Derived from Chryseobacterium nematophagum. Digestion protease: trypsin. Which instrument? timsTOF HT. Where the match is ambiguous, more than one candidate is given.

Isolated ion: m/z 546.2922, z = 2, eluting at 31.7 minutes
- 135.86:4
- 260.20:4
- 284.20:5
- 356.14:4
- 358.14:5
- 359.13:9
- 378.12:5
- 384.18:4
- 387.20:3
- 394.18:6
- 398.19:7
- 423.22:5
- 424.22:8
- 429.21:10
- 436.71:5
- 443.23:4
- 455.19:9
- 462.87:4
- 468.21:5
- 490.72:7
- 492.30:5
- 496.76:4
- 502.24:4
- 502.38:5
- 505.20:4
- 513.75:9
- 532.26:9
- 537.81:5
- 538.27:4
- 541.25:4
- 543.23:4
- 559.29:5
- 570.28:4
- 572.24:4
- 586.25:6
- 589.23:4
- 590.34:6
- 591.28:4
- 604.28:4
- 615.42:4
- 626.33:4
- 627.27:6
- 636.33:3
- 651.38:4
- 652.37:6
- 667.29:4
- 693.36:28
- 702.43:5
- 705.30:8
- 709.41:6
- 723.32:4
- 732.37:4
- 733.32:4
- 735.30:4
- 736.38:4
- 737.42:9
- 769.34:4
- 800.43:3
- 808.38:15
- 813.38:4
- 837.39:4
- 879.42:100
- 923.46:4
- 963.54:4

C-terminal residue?
It is lysine (K).

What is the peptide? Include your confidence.
#1 VIADGNVFEK (very high, 99%)

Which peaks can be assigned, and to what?
284.20 -> b3 | 358.14 -> internal ADGN | 423.22 -> y3 | 496.76 -> y9^2 | 570.28 -> b6 | 636.33 -> y5 | 693.36 -> y6 | 808.38 -> y7 | 879.42 -> y8

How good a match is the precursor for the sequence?
Against the calculated m/z of 546.2902, the error is +3.6 ppm.

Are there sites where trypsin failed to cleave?
No site was missed.

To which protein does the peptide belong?
coproporphyrinogen oxidase (D1631_03840, A0A3M7TDQ4), residues 48 to 57; number of other genes with the same peptide: 1.

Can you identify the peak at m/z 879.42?
For m/z 879.42, the assignment is y8: the last 8 residues (ADGNVFEK), charge 1+.